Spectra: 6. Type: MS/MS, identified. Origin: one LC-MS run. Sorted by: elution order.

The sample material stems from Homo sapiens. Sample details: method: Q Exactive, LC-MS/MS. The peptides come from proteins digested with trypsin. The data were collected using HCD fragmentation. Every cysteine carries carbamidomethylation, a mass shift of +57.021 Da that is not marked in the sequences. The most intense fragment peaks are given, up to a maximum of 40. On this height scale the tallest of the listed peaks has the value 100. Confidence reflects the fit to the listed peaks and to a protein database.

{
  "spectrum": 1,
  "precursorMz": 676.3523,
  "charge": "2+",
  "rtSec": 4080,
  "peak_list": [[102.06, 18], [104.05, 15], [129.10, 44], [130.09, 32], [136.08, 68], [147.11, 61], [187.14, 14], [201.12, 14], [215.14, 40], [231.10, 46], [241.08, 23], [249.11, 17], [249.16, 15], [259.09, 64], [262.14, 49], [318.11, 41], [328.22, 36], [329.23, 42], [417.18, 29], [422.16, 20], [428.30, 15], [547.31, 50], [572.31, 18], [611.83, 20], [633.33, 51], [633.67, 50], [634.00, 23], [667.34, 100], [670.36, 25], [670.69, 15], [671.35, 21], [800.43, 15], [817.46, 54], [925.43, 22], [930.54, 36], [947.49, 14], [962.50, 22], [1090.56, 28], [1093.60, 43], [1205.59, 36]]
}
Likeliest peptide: EEYISRLAQDK [secure]
Matched intensity: 63%
Residues whose order the peaks leave open: S5-A8
Ion assignments: y1 +K 147.11, y2 +D 262.14, y7 817.46, y8 +I 930.54, y9 +Y 1093.60, y9(2+) 547.31, y10(2+) +E 611.83, b2 +EE 259.09, b3 +Y 422.16, b8 962.50, b9 +Q 1090.56, b10 +D 1205.59, y1-H2O 129.10, y1-NH3 130.09, y7-NH3 800.43, b2-H2O 241.08, a1 102.06, a2 231.10, parent-H2O(2+) 667.34, internal-IS 201.12, imm(Y) 136.08

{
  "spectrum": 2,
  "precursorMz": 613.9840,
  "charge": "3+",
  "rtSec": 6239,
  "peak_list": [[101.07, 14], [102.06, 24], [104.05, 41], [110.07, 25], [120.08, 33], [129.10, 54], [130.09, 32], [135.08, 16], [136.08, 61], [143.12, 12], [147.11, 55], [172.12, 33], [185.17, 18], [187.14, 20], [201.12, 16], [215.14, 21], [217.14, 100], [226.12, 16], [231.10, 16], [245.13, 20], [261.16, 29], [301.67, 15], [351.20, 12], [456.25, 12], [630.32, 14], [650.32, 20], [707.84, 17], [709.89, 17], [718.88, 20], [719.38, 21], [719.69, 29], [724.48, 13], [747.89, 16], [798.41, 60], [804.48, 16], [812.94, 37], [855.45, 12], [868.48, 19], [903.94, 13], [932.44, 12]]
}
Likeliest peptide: MLTGDTTVTRGDAFLNK [probable]
Matched intensity: 45%
Residues whose order the peaks leave open: M1-L2, D5-L15
Ion assignments: y1 +K 147.11, y2 +N 261.16, y13(2+) 719.38, y14(2+) +G 747.89, y15(2+) +T 798.41, b2 +ML 245.13, y1-H2O 129.10, y1-NH3 130.09, a2 217.14, imm(M) 104.05, imm(F) 120.08

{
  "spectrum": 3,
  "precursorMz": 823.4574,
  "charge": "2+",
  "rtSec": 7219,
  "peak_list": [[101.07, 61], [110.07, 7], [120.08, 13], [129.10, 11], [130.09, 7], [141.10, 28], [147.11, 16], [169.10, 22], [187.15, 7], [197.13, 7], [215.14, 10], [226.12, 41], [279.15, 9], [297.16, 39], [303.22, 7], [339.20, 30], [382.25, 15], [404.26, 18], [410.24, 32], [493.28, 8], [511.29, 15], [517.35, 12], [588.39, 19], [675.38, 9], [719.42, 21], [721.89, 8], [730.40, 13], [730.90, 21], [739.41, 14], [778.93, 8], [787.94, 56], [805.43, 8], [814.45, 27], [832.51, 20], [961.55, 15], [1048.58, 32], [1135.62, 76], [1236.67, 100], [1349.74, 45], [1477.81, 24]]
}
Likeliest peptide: APQLTSSELMAITRK [secure]
Matched intensity: 96%
Residues whose order the peaks leave open: none
Ion assignments: y1 +K 147.11, y2 +R 303.22, y3 +T 404.26, y4 +I 517.35, y5 +A 588.39, y6 +M 719.42, y7 +L 832.51, y8 +E 961.55, y9 +S 1048.58, y10 +S 1135.62, y11 +T 1236.67, y12 +L 1349.74, y12(2+) 675.38, y13 +Q 1477.81, y13(2+) 739.41, y14(2+) +P 787.94, b2 +AP 169.10, b3 +Q 297.16, b4 +L 410.24, b5 +T 511.29, y1-H2O 129.10, y1-NH3 130.09, y13-H2O(2+) 730.40, y13-NH3(2+) 730.90, y14-H2O(2+) 778.93, b3-H2O 279.15, b5-H2O 493.28, a2 141.10, a4 382.25, parent-H2O(2+) 814.45, internal-LT-CO 187.15, internal-LT-H2O 197.13, internal-LT 215.14, internal-PQ 226.12, internal-PQL 339.20, imm(Q) 101.07

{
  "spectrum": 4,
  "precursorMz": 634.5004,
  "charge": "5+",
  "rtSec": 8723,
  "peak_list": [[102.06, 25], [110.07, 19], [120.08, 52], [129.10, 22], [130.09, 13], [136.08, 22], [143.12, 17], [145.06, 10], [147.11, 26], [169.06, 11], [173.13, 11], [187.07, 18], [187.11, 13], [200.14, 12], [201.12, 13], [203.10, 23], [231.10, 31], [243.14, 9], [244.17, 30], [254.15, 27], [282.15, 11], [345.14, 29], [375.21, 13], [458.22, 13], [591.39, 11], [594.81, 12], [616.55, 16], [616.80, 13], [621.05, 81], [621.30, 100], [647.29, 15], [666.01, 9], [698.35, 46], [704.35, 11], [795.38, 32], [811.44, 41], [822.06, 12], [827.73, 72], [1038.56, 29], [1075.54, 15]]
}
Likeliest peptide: EGIESGDPGTDDGRFYFHLGDAMQRVGNK [probable]
Matched intensity: 38%
Residues whose order the peaks leave open: E1-G2, I3-D7, G9-D11, G13-H18, G20-N28
Ion assignments: y1 +K 147.11, y10 1075.54, y11(2+) +L 594.81, y17(3+) 666.01, y18(3+) +D 704.35, y21(3+) +GTD 795.38, y22(3+) +P 827.73, b2 +EG 187.07, y1-H2O 129.10, y1-NH3 130.09, b2-H2O 169.06, b3-H2O 282.15, a1 102.06, imm(H) 110.07, imm(F) 120.08, imm(Y) 136.08

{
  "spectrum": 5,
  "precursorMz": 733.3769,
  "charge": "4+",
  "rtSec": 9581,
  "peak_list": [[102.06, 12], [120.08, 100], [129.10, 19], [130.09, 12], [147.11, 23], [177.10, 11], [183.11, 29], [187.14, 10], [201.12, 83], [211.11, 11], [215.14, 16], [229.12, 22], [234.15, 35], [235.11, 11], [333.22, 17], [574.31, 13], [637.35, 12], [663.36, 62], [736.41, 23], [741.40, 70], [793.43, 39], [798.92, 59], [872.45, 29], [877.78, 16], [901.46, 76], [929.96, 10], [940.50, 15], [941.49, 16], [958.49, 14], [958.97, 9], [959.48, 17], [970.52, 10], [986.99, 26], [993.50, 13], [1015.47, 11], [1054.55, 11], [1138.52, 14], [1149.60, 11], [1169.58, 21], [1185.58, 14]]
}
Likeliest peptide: EVAGARAVGFGGDFDGVPRVPEGLEDVSK [probable]
Matched intensity: 80%
Residues whose order the peaks leave open: E1-V2, G4-F10, G11-D13, G16-V17, P18-R19, V20-D26
Ion assignments: y1 +K 147.11, y2 +S 234.15, y3 +V 333.22, y12(2+) 663.36, y14(2+) +GV 741.40, y15(2+) +D 798.92, y16(2+) +F 872.45, y19(2+) +GGD 986.99, y26(3+) 877.78, y27(3+) +A 901.46, b2 +EV 229.12, b19(2+) 929.96, y1-H2O 129.10, y1-NH3 130.09, b2-H2O 211.11, b7-H2O 637.35, b8-H2O 736.41, b9-H2O 793.43, b10-H2O 940.50, b10-NH3 941.49, b12-H2O 1054.55, b13-H2O 1169.58, a1 102.06, a2 201.12, imm(F) 120.08

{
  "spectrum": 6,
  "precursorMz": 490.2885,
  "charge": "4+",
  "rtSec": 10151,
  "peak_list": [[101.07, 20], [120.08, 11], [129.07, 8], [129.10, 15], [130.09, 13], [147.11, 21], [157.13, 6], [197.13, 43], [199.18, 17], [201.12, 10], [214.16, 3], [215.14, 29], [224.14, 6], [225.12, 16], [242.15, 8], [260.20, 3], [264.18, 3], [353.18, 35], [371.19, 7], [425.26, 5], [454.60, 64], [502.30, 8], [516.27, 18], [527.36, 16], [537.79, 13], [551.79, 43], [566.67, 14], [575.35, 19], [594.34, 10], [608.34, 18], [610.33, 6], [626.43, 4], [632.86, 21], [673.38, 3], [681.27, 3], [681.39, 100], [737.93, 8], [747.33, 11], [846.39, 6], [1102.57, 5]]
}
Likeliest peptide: ELQLIPDQLRHLGNAIK [secure]
Matched intensity: 59%
Residues whose order the peaks leave open: E1-Q3, Q8-L12, G13-A15
Ion assignments: y1 +K 147.11, y2 +I 260.20, y5 +GNA 502.30, y10(2+) 575.35, y11(2+) +D 632.86, y12(2+) +P 681.39, y12(3+) 454.60, y13(2+) +I 737.93, b3 +ELQ 371.19, y1-H2O 129.10, y1-NH3 130.09, b2-H2O 225.12, b3-H2O 353.18, a2 215.14, internal-LQ-CO 214.16, internal-LQ 242.15, internal-PDQLR 610.33, imm(Q) 101.07